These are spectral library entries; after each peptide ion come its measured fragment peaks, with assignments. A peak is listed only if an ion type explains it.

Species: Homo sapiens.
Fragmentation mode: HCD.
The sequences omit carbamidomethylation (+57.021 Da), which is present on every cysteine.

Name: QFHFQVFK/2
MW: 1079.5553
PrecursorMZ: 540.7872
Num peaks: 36
110.072 59 imm H
120.082 94 imm F
129.103 66 y1-H2O
130.087 51 y1-NH3
147.114 56 y1
248.141 19 a2
257.141 14 int(FH-CO)
258.125 42 b2-H2O
259.106 6 b2-NH3
276.136 38 b2
276.172 17 y2-H2O
285.136 38 int(FH)
294.183 69 y2
335.660 45 b5-H2O^2
375.205 25 int(FQV)
393.252 23 y3
395.185 72 b3-H2O
396.168 87 b3-NH3
403.224 29 y6^2
413.195 36 b3
503.301 12 y4-H2O
504.285 21 y4-NH3
512.265 35 int(HFQV)
521.311 18 y4
531.783 20 p-H2O^2
532.277 24 p-NH3^2
543.239 39 b4-NH3
560.265 30 b4
668.380 55 y5
670.312 52 b5-H2O
671.299 100 b5-NH3
688.323 7 b5
769.382 27 b6-H2O
770.370 37 b6-NH3
805.439 35 y6
916.452 6 b7-H2O
Confidence: secure, 99%

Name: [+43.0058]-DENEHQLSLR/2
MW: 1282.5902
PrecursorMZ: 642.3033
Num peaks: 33
110.072 42 imm H
131.045 9 a1
158.092 7 y1-NH3
159.040 26 b1
175.119 54 y1
216.099 5 int(EN-CO)
226.083 10 int(EN-H2O)
244.093 20 int(EN)
249.099 9 int(EH-H2O)
266.125 10 int(HQ)
267.109 7 int(EH)
271.176 5 y2-NH3
288.083 13 b2
288.203 18 y2
358.208 7 y3-NH3
375.236 66 y3
402.127 10 b3
488.320 67 y4
531.168 8 b4
598.373 7 y5-H2O
599.354 23 y5-NH3
616.378 100 y5
633.791 8 p-NH3^2
651.203 7 b5-NH3
668.228 16 b5
736.412 5 y6-NH3
753.436 92 y6
779.258 8 b6-NH3
796.289 15 b6
864.472 6 y7-H2O
882.483 29 y7
909.366 6 b7
996.531 21 y8
Confidence: secure, 99%

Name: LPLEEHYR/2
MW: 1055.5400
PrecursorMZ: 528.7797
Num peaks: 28
110.072 5 imm H
136.077 2 imm Y
158.094 1 y1-NH3
175.120 21 y1
183.150 65 a2
211.145 32 b2
215.141 5 int(LE-CO)
243.135 3 int(LE)
324.232 2 b3
338.183 13 y2
340.189 9 int(PLE)
358.163 2 y5-H2O^2
396.153 2 int(EEH)
423.711 14 y6^2
430.171 1 int(EHY)
458.218 2 y3-NH3
463.231 2 y7-H2O^2
469.230 5 int(PLEE)
472.238 76 y7^2
475.244 27 y3
509.240 3 int(LEEH)
586.279 3 y4-H2O
604.287 42 y4
715.321 11 y5-H2O
733.330 100 y5
829.381 3 y6-NH3
846.413 82 y6
943.470 25 y7
Confidence: secure, 99%

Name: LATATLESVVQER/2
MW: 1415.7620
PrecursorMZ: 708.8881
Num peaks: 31
145.097 5 int(AT-CO)
157.134 17 a2
173.092 14 int(AT)
175.119 15 y1
185.129 23 b2
187.144 4 int(TL-CO)
197.129 3 int(TL-H2O)
215.140 5 int(TL)
268.165 19 b3-H2O
286.176 22 b3
304.161 5 y2
339.203 14 b4-H2O
357.214 4 b4
432.220 19 y3
440.251 18 b5-H2O
458.262 3 b5
521.782 4 y9-H2O^2
531.290 33 y4
553.334 10 b6-H2O
607.825 20 y11-H2O^2
630.359 16 y5
699.885 4 p-H2O^2
717.392 65 y6
828.428 5 y7-H2O
846.431 100 y7
959.514 56 y8
1060.566 63 y9
1113.587 5 y10-H2O
1114.571 4 y10-NH3
1131.604 23 y10
1232.645 13 y11
Confidence: secure, 99%

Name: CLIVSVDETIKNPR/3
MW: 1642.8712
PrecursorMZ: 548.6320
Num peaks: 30
133.043 12 a1
159.113 17 int(VS-CO)
175.119 24 y1
185.165 21 int(IV-CO)
187.108 11 int(VS)
213.160 11 int(IV)
215.139 4 int(TI)
245.077 6 int(DE)
246.127 100 a2
272.172 14 y2
274.122 31 b2
282.181 5 int(IVS-H2O)
300.193 5 int(IVS)
302.134 7 int(SVD)
386.215 16 y3
387.206 13 b3
429.247 4 y7^2
486.759 8 y8^2
514.310 22 y4
536.293 10 y9^2
579.809 25 y10^2
627.393 14 y5
629.342 13 y11^2
728.442 18 y6
839.479 5 y7-H2O
857.486 19 y7
972.510 34 y8
1071.587 9 y9
1158.613 28 y10
1257.686 4 y11
Confidence: secure, 99%